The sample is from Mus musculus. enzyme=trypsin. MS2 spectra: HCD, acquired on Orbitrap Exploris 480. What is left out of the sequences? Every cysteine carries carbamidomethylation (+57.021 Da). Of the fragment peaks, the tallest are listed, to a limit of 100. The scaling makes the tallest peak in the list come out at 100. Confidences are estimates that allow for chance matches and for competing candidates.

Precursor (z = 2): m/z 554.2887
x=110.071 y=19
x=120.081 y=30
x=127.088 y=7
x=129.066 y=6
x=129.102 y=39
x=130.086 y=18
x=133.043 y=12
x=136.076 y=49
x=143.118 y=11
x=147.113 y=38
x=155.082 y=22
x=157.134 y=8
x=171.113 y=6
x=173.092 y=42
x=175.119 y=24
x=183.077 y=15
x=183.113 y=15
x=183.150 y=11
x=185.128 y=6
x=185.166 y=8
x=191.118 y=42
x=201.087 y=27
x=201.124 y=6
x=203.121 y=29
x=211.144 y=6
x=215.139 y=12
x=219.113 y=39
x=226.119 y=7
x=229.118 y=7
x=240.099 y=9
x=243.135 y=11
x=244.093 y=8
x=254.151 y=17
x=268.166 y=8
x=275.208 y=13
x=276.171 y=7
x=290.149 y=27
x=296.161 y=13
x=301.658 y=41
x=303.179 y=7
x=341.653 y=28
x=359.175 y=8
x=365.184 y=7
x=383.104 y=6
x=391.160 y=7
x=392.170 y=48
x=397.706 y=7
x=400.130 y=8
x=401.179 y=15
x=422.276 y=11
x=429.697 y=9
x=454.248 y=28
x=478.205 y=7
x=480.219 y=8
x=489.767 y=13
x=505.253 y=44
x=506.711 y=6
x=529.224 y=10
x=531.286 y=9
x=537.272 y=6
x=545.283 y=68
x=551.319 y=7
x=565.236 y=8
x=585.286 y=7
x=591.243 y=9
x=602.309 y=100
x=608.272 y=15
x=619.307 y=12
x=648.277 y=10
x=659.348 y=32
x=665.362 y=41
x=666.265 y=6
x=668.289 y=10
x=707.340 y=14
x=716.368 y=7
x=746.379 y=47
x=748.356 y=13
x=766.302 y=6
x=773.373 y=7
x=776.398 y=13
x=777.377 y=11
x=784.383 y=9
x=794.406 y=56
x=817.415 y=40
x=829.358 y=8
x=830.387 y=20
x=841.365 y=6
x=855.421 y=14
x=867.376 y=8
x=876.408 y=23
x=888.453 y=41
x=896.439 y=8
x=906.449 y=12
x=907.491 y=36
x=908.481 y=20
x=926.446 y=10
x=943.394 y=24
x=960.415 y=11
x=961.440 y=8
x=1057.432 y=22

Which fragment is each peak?
147.113 (y1 +K), 275.208 (y2 +K), 422.276 (y3 +F), 551.319 (y4 +E), 665.362 (y5 +N), 794.406 (y6 +E), 397.706 (y6++), 907.491 (y7 +L), 454.248 (y7++), 489.767 (y8++ +A), 201.087 (b2 +EA), 129.102 (y1-H2O), 130.086 (y1-NH3), 776.398 (y6-H2O), 777.377 (y6-NH3), 183.077 (b2-H2O), 296.161 (b3-H2O), 668.289 (b6-H2O), 173.092 (a2), 545.283 (prec-H2O++), 391.160 (NEF internal), 120.081 (Imm-F)

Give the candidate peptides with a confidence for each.
1. EALENEFKK, confident, 99%

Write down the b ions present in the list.
b2.

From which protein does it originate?
Glutathione S-transferase omega-1 (Gsto1, O09131), residues 144 to 152.

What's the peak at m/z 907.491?
m/z 907.491 is labelled y7, which refers to the last 7 residues (LENEFKK), charge 1+.